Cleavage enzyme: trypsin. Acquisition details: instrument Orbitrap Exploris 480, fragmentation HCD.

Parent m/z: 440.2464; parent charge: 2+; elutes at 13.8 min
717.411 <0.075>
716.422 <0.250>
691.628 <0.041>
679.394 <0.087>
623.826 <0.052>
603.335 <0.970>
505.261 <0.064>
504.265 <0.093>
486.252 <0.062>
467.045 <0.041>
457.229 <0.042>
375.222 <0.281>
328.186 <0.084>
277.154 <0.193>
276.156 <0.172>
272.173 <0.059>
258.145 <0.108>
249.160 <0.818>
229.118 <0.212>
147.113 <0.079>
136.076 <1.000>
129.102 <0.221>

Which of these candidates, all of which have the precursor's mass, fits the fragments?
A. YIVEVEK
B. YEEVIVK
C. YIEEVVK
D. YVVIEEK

Final answer: A, YIVEVEK. b and y ions matched: 8 for A, 2 for B, 4 for C and 3 for D.

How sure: 0.99
Marked peaks: [(129.102, "y1-H2O"), (136.076, "immonium Y"), (147.113, "y1"), (229.118, "int. VE"), (249.160, "a2"), (258.145, "y2-H2O"), (276.156, "y2"), (277.154, "b2"), (328.186, "int. VEV"), (375.222, "y3"), (457.229, "int. VEVE"), (486.252, "y4-H2O"), (504.265, "y4"), (505.261, "b4"), (603.335, "y5"), (716.422, "y6")]